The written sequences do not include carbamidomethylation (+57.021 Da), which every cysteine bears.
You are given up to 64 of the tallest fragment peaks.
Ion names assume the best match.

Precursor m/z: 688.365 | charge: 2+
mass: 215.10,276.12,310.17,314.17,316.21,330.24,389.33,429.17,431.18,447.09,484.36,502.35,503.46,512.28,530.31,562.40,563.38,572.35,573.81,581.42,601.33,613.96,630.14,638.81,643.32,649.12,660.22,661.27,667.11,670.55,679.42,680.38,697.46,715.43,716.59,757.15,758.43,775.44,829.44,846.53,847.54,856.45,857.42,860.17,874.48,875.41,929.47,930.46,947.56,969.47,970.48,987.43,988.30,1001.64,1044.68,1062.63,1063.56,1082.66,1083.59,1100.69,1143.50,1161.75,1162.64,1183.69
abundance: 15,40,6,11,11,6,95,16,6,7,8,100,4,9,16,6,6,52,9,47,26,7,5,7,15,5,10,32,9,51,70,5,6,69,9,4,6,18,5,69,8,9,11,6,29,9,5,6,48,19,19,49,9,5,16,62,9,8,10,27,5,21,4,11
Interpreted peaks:
mz,ion
276.12,y(2)
389.33,y(3)
502.35,y(4)
601.33,y(5)
715.43,y(6)
846.53,y(7)
947.56,y(8)
1062.63,y(9)
1161.75,y(10)
581.42,y(10)²⁺
638.81,y(11)²⁺
215.10,b(2)
314.17,b(3)
429.17,b(4)
530.31,b(5)
661.27,b(6)
775.44,b(7)
874.48,b(8)
987.43,b(9)
1100.69,b(10)
484.36,y(4)-H2O
697.46,y(6)-H2O
829.44,y(7)-NH3
929.47,y(8)-H2O
930.46,y(8)-NH3
512.28,b(5)-H2O
643.32,b(6)-H2O
758.43,b(7)-NH3
856.45,b(8)-H2O
857.42,b(8)-NH3
969.47,b(9)-H2O
970.48,b(9)-NH3
1082.66,b(10)-H2O
1083.59,b(10)-NH3
1183.69,b(11)-H2O
679.42,p-H2O²⁺
503.46,y(4) 13C
716.59,y(6) 13C
847.54,y(7) 13C
875.41,b(8) 13C
988.30,b(9) 13C
1063.56,y(9) 13C
1162.64,y(10) 13C
Possible peptides:
1) VDVDTMNVLLTR [firm, 99%]
Modified residues: none
Calculated mass: 1374.7177 Da
Explained intensity: 82%
Bonds covered: 10 of 11
Source protein: Uncharacterized protein (Tb05.1P6.750, Q57ZP8)
Residues: 97-108
Organism: Trypanosoma brucei
Measured neutral mass: 1374.715 Da
Order not shown by the fragments: T11-R12

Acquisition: Origin (species): Trypanosoma brucei brucei TREU927. Sample details: strain: TREU927; material: affinity-purified mitoribosomal small subunit assembly intermediate. Proteolytic enzyme: trypsin. Data acquired on LTQ Orbitrap Elite. The fragment scans are low resolution (about ±0.5 m/z).